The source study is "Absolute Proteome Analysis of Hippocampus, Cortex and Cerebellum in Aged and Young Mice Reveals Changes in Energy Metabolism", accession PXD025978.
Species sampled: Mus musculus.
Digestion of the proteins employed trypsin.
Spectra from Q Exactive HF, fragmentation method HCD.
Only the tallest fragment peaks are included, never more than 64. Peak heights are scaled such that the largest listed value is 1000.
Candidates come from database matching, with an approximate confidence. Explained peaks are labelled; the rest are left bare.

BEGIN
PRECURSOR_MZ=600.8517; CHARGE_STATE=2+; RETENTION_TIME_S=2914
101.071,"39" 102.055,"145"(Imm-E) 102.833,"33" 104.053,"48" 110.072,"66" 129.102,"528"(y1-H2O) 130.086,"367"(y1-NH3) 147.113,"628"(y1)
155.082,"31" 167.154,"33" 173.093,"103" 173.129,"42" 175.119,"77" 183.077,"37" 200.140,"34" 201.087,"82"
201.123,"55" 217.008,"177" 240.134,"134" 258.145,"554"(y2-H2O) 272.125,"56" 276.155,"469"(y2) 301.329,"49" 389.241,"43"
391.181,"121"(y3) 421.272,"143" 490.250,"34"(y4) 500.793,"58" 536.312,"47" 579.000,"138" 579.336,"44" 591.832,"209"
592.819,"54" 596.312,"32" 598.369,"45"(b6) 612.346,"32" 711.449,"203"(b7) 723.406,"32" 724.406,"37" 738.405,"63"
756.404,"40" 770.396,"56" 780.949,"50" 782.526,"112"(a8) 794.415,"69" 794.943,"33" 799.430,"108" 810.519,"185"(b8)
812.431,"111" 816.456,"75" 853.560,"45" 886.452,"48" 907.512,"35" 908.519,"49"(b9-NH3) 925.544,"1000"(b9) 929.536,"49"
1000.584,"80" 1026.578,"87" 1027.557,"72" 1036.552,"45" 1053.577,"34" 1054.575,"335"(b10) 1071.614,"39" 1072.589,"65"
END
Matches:
1) LGIRSALVDEK (high, 99%)
Chemical formula: C52H93N15O17 | Calculated monoisotopic mass: 1199.6874 Da | Error: +1.2 ppm | Explained intensity: 60% | Bonds covered: 5 of 10 | From protein: Glutaredoxin-related protein 5, mitochondrial (Glrx5, Q80Y14) | Species: Mus musculus | Neutral mass: 1199.689 Da | Order taken from the database: L1-A6